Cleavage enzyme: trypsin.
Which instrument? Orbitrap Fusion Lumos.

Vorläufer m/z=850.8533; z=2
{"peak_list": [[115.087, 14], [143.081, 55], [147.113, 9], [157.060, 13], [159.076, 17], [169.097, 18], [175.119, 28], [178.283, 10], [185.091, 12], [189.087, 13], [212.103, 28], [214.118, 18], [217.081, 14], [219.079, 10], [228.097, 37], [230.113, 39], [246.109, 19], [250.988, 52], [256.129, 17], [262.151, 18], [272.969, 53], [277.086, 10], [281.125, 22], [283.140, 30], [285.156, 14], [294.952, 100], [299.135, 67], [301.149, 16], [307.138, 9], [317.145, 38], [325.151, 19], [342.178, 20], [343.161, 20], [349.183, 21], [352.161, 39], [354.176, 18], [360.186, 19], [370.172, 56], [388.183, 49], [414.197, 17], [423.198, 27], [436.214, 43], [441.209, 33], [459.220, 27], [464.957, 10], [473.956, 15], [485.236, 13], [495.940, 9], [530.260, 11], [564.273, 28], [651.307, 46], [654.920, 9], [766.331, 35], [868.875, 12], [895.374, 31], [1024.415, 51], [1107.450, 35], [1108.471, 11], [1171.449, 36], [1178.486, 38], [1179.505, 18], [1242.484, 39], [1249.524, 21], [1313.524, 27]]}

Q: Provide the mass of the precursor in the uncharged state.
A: Using (m/z − 1.00728) × 2, the mass is 1699.692 Da.

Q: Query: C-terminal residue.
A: Arginine [R].

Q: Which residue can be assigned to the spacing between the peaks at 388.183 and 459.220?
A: The peaks are 71.037 apart, matching alanine (A) with residue mass 71.037.

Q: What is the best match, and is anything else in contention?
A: AASSAAAM[Oxidation]EEDSGASSSR
ID confidence: 99%
Alternative assignments: n/a

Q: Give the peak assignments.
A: 175.119 is y1; 262.151 is y2; 349.183 is y3; 436.214 is y4; 564.273 is y6; 651.307 is y7; 766.331 is y8; 895.374 is y9; 1024.415 is y10; 1171.449 is y11; 1242.484 is y12; 1313.524 is y13; 143.081 is b2; 230.113 is b3; 317.145 is b4; 388.183 is b5; 459.220 is b6; 530.260 is b7; 1107.450 is y11-CH4SO; 1178.486 is y12-CH4SO; 1249.524 is y13-CH4SO; 212.103 is b3-H2O; 299.135 is b4-H2O; 370.172 is b5-H2O; 441.209 is b6-H2O; 115.087 is a2; 360.186 is a5; 159.076 is int. AS; 214.118 is int. AAA; 219.079 is int. AM[Oxidation]; 228.097 is int. ASS-H2O; 246.109 is int. ASS; 277.086 is int. M[Oxidation]E; 301.149 is int. SAAA

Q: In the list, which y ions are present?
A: y1, y2, y3, y4, y6, y7, y8, y9, y10, y11, y12 and y13.

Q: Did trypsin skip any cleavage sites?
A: Missed sites: 0.

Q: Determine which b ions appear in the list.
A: b2, b3, b4, b5, b6 and b7.

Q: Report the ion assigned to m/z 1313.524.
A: m/z 1313.524 is identified as y13, representing the last 13 residues (AAMEEDSGASSSR), charge 1+.